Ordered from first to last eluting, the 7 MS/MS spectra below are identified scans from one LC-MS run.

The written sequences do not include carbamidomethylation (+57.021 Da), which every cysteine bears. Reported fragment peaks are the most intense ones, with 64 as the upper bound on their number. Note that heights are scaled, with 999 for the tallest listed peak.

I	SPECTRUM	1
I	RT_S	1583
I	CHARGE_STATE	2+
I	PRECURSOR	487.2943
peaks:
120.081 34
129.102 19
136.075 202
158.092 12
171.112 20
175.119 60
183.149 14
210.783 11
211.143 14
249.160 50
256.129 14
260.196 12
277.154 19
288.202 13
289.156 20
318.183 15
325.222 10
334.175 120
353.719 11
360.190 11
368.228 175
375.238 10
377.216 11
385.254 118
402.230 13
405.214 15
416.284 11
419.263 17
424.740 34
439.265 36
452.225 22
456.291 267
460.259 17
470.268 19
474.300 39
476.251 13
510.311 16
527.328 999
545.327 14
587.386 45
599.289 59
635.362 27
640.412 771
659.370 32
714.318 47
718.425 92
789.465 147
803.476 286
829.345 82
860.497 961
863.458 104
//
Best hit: LGYLAAPIR (confidence 0.99)
PTMs: none; Calculated monoisotopic mass: 972.5757 Da; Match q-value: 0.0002
Fragment ions: imm Y at 136.075, y1-17 at 158.092, b2 at 171.112, y1 at 175.119, int. PI-28 at 183.149, int. PI at 211.143, int. YL-28 at 249.160, int. YL at 277.154, y2 at 288.202, b3 at 334.175, y3-17 at 368.228, y3 at 385.254, int. GYLA at 405.214, y4-17 at 439.265, y4 at 456.291, y5 at 527.328, y6 at 640.412, y7 at 803.476, y8 at 860.497

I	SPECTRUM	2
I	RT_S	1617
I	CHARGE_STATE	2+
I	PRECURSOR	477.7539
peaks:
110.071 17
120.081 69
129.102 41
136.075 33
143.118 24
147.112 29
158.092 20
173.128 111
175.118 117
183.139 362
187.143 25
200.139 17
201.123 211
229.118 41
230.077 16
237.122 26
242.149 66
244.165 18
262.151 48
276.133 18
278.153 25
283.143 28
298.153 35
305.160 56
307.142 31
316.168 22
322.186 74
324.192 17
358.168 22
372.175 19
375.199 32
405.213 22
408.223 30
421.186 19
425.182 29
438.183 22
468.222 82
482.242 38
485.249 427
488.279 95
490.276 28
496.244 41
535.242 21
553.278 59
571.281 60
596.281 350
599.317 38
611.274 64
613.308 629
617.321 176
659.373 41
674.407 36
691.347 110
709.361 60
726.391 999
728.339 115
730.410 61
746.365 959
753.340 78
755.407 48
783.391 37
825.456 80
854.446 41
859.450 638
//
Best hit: EVLQYFR (confidence 0.99)
PTMs: none; Calculated monoisotopic mass: 953.4971 Da; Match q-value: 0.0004
Fragment ions: imm F at 120.081, imm Y at 136.075, y1-17 at 158.092, y1 at 175.118, a2 at 201.123, b2 at 229.118, int. LQ at 242.149, y2-17 at 305.160, y2 at 322.186, b3-18 at 324.192, int. LQY at 405.213, y3-17 at 468.222, y3 at 485.249, y4-17 at 596.281, y4 at 613.308, y5-17 at 709.361, y5 at 726.391, y6 at 825.456

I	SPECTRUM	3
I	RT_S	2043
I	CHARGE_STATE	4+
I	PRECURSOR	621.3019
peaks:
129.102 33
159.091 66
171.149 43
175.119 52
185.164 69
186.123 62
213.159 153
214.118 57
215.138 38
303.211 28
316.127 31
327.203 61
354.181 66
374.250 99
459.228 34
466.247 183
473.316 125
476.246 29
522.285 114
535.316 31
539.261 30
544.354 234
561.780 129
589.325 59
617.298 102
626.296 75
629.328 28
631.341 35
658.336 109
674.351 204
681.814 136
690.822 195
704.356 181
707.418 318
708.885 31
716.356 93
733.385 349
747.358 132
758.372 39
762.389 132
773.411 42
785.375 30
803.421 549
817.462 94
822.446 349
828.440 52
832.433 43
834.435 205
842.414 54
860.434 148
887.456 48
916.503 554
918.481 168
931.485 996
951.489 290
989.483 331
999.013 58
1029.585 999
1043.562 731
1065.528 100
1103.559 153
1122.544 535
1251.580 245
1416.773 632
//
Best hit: DKSIMVWEIEEGNEDYAVAKR (confidence 0.99)
PTMs: none; Calculated monoisotopic mass: 2481.1846 Da; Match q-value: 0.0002
Fragment ions: imm W at 159.091, y1 at 175.119, y2 at 303.211, y3 at 374.250, y4 at 473.316, y8(2+) at 476.246, y5 at 544.354, y10(2+) at 561.780, y11-18(2+) at 617.298, y11(2+) at 626.296, b6 at 674.351, y12-18(2+) at 681.814, y12(2+) at 690.822, y6 at 707.418, y13(2+) at 747.358, y7 at 822.446, a7 at 832.433, b7-18 at 842.414, b7 at 860.434, y8 at 951.489, b8 at 989.483, y9 at 1065.528, y10 at 1122.544, y11 at 1251.580
Likely interfering peptide: NVLLVDDSIVR/2 at m/z 621.86, with b2 at 214.118, b3 at 327.203, y5 at 589.325, y6 at 704.356, y7 at 803.421, y8 at 916.503, y9 at 1029.585

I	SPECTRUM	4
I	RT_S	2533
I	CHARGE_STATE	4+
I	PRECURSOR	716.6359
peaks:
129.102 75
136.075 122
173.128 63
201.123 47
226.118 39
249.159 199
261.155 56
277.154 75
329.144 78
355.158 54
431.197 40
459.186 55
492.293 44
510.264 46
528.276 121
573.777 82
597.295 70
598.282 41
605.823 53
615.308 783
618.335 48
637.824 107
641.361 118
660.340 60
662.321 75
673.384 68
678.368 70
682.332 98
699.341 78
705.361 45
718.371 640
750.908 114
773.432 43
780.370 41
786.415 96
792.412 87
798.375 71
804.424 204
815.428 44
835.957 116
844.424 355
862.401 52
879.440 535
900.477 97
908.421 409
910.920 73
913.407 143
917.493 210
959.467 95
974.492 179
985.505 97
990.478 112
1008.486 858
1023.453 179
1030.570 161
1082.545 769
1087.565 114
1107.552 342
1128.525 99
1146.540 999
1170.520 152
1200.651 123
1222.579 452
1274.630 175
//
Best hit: YLADNKVLFEGILLKPSM[Oxidation]VTPGAENK (confidence 0.90)
PTMs: oxidation on M18; Calculated monoisotopic mass: 2862.5201 Da; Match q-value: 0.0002
Fragment ions: y1-18 at 129.102, imm Y at 136.075, int. PGA at 226.118, a2 at 249.159, y2 at 261.155, b2 at 277.154, int. PGAE at 355.158, int. PSM[Oxidation]V at 431.197, y11(2+) at 573.777, y6-18 at 597.295, y6-17 at 598.282, y12-64(2+) at 605.823, y6 at 615.308, y12(2+) at 637.824, b6 at 705.361, y14(2+) at 750.908, b7-18 at 786.415, b7 at 804.424, y8 at 815.428, y16(2+) at 835.957, y17(2+) at 900.477, b8 at 917.493, y19(2+) at 1030.570, y11-64 at 1082.545, y11-18 at 1128.525, y11 at 1146.540, y12 at 1274.630

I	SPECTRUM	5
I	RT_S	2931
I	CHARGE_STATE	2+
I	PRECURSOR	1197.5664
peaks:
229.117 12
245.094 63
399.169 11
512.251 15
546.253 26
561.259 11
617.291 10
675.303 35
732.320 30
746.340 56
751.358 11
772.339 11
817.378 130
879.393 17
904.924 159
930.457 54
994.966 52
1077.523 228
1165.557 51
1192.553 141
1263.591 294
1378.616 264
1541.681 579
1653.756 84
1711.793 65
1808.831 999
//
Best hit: DLLPM[Oxidation]PGIYDADFIAANQEER (confidence 0.99)
PTMs: oxidation on M5; Calculated monoisotopic mass: 2393.1209 Da; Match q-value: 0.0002
Fragment ions: b2 at 229.117, int. PM[Oxidation] at 245.094, int. PM[Oxidation]PG at 399.169, int. PM[Oxidation]PGI at 512.251, int. PGIYD at 546.253, y4 at 561.259, int. PGIYDA at 617.291, y5 at 675.303, y6 at 746.340, y7 at 817.378, y16(2+) at 904.924, y8 at 930.457, y9 at 1077.523, precursor-64(2+) at 1165.557, y10 at 1192.553, y11 at 1263.591, y12 at 1378.616, y13 at 1541.681, y15 at 1711.793, y16 at 1808.831

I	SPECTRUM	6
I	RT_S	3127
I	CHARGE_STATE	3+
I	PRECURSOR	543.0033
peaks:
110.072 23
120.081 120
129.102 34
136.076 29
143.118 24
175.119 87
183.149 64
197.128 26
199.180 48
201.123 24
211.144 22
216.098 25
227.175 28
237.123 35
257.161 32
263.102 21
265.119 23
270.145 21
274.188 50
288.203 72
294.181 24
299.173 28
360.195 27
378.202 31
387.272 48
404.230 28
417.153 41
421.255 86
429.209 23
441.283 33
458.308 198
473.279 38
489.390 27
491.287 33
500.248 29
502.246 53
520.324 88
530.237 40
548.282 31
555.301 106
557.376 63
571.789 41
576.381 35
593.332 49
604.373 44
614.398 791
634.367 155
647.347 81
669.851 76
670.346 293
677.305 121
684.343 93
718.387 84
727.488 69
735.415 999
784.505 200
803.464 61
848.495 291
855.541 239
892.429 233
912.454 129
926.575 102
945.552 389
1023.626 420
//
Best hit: ILTYLPAAGLGVAIVR (confidence 0.99)
PTMs: none; Calculated monoisotopic mass: 1625.9869 Da; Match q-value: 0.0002
Fragment ions: imm Y at 136.076, y1 at 175.119, a2 at 199.180, b2 at 227.175, y2-17 at 257.161, y2 at 274.188, int. AGLG at 299.173, int. LTY at 378.202, y3 at 387.272, y4-17 at 441.283, y4 at 458.308, b4-18 at 473.279, b4 at 491.287, y5 at 557.376, b5 at 604.373, y6 at 614.398, y7 at 727.488, y8 at 784.505, y9 at 855.541, y10 at 926.575, y11 at 1023.626

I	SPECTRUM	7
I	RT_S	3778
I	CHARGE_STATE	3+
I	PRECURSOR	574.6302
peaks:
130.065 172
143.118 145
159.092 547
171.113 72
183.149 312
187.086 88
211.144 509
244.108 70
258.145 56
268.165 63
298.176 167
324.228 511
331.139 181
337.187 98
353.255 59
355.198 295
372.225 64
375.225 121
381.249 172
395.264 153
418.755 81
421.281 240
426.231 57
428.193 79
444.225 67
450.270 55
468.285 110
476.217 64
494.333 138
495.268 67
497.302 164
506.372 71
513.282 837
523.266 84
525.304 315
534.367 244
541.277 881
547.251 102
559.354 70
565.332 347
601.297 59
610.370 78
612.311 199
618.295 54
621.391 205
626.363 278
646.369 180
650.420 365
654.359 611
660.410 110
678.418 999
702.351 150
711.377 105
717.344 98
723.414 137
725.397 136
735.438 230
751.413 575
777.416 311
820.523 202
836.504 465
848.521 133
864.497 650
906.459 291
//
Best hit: GAEFAAVAVEMASLVEK (confidence 0.90)
PTMs: none; Calculated monoisotopic mass: 1720.8706 Da; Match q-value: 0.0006
Fragment ions: y2-18 at 258.145, y3 at 375.225, b5 at 476.217, b6 at 547.251, y6 at 646.369, b8 at 717.344, y7 at 777.416, y8 at 906.459

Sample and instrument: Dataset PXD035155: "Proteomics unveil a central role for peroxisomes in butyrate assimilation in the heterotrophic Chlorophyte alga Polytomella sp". Sample: Polytomella sp. SAG 198.80. Sample conditions: strain: SAG 198.80; material: cells; medium: HBP medium with butyrate (1 gC/L); time: exponential growth phase. For digestion, trypsin was used. For these measurements the instrument was Q Exactive HF.